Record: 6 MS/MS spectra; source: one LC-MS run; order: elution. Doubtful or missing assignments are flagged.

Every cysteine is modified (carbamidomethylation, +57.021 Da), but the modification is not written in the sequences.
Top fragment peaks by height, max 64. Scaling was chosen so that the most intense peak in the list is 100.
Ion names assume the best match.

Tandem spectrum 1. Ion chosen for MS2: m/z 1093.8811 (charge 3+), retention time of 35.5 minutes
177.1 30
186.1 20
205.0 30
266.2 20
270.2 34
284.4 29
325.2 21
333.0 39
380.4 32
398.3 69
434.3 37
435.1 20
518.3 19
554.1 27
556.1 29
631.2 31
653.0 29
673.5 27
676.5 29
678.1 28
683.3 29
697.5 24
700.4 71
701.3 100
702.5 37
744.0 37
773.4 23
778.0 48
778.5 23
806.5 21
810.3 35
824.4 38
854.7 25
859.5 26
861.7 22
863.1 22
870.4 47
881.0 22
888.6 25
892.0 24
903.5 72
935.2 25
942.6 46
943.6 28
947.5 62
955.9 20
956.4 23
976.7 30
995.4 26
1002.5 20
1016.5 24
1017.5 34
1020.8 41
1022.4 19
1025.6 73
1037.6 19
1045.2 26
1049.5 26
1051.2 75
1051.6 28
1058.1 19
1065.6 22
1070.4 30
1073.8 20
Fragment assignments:
701.3  y6
903.5  y8 +MA
1016.5  y9 +I
778.0  y15^2+
870.4  y17^2+ +GK
976.7  y19^2+ +PD
205.0  b2 +GF
333.0  b3 +Q
1070.4  b10
863.1  b16^2+
683.3  y6-18
177.1  a2
702.5  y6 iso1
Top candidate: GFQPSRPTAQQEPDGKPASSPVIMASQTTHK with an M+1 precursor (prob. 0.90)

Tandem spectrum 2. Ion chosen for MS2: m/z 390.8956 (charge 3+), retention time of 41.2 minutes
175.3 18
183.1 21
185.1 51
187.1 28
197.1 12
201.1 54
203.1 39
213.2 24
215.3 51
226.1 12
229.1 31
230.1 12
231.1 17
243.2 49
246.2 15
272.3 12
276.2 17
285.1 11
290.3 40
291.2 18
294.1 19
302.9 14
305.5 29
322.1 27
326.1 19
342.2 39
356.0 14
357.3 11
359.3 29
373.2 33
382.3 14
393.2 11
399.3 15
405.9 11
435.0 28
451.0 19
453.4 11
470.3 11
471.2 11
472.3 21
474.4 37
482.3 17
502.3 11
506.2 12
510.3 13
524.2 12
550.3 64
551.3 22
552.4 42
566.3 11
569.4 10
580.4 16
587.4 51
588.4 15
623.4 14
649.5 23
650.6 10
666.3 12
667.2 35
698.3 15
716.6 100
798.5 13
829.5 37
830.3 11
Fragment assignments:
246.2  y2 +VK
359.3  y3 +I
472.3  y4 +L
305.5  y5^2+ +H
356.0  y6^2+ +T
399.3  y7^2+ +S
435.0  y8^2+ +A
290.3  y8^3+
373.2  b4
698.3  b7 +STH
Top candidate: GMLASTHLIVK with an M+1 precursor (prob. 0.95)

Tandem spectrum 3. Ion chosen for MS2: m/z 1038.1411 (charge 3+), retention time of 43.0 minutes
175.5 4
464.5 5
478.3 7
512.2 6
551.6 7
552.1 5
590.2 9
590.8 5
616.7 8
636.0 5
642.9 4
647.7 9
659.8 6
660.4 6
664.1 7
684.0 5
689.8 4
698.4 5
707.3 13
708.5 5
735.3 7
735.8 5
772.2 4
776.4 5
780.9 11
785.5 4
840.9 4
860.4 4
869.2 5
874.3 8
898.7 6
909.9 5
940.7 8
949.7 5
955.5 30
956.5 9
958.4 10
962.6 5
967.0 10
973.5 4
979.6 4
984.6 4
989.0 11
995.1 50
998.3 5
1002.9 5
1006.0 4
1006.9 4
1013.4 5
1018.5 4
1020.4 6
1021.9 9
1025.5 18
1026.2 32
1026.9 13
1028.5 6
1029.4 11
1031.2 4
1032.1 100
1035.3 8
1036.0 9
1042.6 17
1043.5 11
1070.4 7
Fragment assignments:
735.3  y7
955.5  y9 +GY
1042.6  y10 +S
647.7  y12^2+ +DH
776.4  y15^2+ +GEA
840.9  y16^2+ +E
940.7  y18^2+ +SI
995.1  y27^3+
512.2  b4
973.5  b8
780.9  b13^2+
967.0  b17^2+
1025.5  y10-17
590.2  y5-17 or y11^2+
958.4  b17-18^2+ or b17-17^2+
1026.9  b18-18^2+ or b18-17^2+
1032.1  parent-18^3+
956.5  y9 iso1
1043.5  y10 iso1
Top candidate: EPERPVQHEESIEGEADHSGYAGEVGFR with an M+1 precursor (prob. 0.99)

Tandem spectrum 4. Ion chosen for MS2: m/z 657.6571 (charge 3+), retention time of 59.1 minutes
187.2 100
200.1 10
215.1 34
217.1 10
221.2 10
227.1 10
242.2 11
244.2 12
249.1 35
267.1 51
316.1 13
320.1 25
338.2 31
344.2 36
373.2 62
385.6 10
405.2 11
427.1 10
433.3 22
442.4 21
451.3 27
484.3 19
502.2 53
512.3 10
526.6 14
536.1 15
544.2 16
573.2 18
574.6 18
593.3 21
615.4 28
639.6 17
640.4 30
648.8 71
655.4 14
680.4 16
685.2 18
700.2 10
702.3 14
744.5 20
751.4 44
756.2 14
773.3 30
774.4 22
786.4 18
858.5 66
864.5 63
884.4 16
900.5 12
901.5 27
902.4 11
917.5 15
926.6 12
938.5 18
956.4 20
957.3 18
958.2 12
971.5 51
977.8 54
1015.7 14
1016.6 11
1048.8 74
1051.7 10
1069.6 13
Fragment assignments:
405.2  y3 +EEK
502.2  y4 +P
573.2  y5 +A
702.3  y6 +E
773.3  y7 +A
901.5  y8 +Q
451.3  y8^2+
536.1  y10^2+ +GL
655.4  b6
786.4  b7 +M
956.4  b9 +LG
1069.6  b10 +L
484.3  y4-18
884.4  y8-17
938.5  b9-18
902.4  y8 iso1
Top candidate: TPQQAEMLGLQAEAPEEK with an M+1 precursor (prob. 0.99)

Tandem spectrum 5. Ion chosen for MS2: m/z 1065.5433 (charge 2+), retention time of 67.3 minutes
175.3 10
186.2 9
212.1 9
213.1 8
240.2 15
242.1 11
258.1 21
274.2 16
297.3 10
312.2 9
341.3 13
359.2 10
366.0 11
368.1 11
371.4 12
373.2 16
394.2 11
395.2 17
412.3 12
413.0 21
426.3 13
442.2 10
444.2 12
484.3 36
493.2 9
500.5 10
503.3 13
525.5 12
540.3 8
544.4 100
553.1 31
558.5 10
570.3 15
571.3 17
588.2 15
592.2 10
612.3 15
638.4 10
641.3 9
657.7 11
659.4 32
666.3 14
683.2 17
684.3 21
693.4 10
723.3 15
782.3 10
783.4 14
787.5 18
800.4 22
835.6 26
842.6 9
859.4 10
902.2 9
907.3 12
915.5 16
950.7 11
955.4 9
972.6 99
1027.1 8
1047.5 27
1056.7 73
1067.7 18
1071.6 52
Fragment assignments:
274.2  y2 +VR
373.2  y3 +V
544.4  y5 +GN
659.4  y6 +N[+0.9840]
787.5  y7 +Q
915.5  y8 +Q
972.6  y9 +G
1071.6  y10 +V
258.1  b2 +QE
359.2  b3 +T
588.2  b6 +AAS
800.4  b8 +LV
641.3  y6-18
240.2  b2-18
412.3  b4-18
484.3  b5-17
570.3  b6-18
571.3  b6-17
684.3  b7-17
783.4  b8-17
1056.7  parent-18^2+
Top candidate: QETAASLVTSAVGQQN[+0.9840]GNVVR (prob. 0.98)

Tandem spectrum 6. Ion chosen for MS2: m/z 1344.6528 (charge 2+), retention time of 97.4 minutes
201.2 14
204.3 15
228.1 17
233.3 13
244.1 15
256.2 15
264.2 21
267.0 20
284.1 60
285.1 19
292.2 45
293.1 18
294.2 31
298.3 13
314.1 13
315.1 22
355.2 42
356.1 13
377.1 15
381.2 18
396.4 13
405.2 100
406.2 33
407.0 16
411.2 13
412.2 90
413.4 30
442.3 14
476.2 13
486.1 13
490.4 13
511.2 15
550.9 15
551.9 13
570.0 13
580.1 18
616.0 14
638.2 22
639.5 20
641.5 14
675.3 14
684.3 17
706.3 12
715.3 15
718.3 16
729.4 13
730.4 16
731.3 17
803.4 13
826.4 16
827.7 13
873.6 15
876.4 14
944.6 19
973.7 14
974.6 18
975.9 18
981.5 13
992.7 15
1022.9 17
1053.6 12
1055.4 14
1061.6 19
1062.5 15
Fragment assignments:
315.1  y3 +PAK
412.2  y4 +P
638.2  y6 +PE
826.4  y8 +ST
292.2  b2 +CM
405.2  b3 +L
264.2  a2
377.1  a3
406.2  b3 iso1
Top candidate: CMLLPWAPADMLDLSFSTPEPPAK with an M+1 precursor (prob. 0.30)

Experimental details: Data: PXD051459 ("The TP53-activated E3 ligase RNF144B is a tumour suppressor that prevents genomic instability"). The sample is from Mus musculus. Experimental condition: material: oncogene-expressing (E1A, HRas G12V) mouse embryonic fibroblasts; genotype: Rnf144b knockdown (shRNA); medium: DMEM with 10% FBS. Enzymatic digestion was performed using trypsin. Note that the data were acquired on Orbitrap Eclipse with HCD fragmentation. MS2 resolution: low (0.5 m/z tolerance).